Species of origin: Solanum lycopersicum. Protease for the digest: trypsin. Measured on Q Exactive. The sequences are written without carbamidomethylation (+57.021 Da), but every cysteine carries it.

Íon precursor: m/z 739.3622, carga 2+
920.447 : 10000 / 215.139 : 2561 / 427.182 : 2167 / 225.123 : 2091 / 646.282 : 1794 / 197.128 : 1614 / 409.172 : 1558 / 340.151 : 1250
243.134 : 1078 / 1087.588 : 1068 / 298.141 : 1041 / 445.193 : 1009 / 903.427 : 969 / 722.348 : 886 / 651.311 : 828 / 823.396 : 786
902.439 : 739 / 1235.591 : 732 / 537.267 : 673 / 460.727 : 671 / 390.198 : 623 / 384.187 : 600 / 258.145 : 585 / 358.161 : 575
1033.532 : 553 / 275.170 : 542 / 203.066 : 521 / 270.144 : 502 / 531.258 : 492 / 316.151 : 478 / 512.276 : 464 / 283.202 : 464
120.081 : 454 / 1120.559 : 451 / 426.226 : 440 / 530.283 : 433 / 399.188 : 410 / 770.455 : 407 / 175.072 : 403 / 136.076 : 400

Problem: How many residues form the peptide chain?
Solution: It has 13 residues.

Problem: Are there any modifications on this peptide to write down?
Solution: No, none to report.

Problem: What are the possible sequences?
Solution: ELDSLPTANFDQK - very high

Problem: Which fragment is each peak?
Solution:
  275.170 y2
  390.198 y3
  537.267 y4
  651.311 y5
  722.348 y6
  823.396 y7
  920.447 y8
  460.727 y8^2
  1033.532 y9
  1120.559 y10
  1235.591 y11
  243.134 b2
  358.161 b3
  445.193 b4
  258.145 y2-NH3
  902.439 y8-H2O
  903.427 y8-NH3
  225.123 b2-H2O
  340.151 b3-H2O
  427.182 b4-H2O
  215.139 a2
  175.072 internal DS-CO
  203.066 internal DS
  270.144 internal PTA
  298.141 internal LDS-H2O
  316.151 internal LDS
  384.187 internal PTAN
  531.258 internal PTANF
  646.282 internal PTANFD
  120.081 imm(F)

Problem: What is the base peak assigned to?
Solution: mz=920.447; ion=y8; description=the last 8 residues (PTANFDQK), charge 1+

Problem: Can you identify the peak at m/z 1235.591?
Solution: It is y11 at m/z 1235.591: the last 11 residues (DSLPTANFDQK), charge 1+.

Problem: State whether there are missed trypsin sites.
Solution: There are none.